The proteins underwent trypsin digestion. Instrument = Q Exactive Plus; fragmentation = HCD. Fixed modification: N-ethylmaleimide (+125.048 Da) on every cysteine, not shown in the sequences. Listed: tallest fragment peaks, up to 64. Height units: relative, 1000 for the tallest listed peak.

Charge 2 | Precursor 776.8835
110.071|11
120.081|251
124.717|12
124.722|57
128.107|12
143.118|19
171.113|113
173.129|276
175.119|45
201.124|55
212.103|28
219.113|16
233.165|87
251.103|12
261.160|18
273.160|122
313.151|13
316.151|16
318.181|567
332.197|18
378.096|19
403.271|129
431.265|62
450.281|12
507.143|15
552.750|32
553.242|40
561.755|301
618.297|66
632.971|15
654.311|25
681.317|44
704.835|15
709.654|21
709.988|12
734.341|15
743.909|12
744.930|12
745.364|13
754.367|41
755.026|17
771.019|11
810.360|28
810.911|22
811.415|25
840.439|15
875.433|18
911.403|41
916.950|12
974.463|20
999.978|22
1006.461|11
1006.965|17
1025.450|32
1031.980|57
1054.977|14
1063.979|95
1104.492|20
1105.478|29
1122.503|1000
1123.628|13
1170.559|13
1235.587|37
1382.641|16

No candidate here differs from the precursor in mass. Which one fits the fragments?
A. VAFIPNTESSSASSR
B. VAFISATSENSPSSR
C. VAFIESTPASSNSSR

A, namely VAFIPNTESSSASSR.

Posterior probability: 99%
Fragment ions:
175.119: y1
681.317: y7
810.360: y8
911.403: y9
1025.450: y10
1122.503: y11
561.755: y11++
1235.587: y12
618.297: y12++
171.113: b2
318.181: b3
431.265: b4
1104.492: y11-H2O
1105.478: y11-NH3
552.750: y11-H2O++
553.242: y11-NH3++
143.118: a2
403.271: a4
212.103: PN internal
219.113: AF internal
233.165: FI-CO internal
261.160: FI internal
313.151: PNT internal
332.197: AFI internal
120.081: Imm-F
Further peaks fit a co-eluting peptide: SIDDM(ox)EIVTHSNETM(ox)AAFKR [z=3] - b2 201.124, b3 316.151, y3 450.281, y7 840.439, y10 1170.559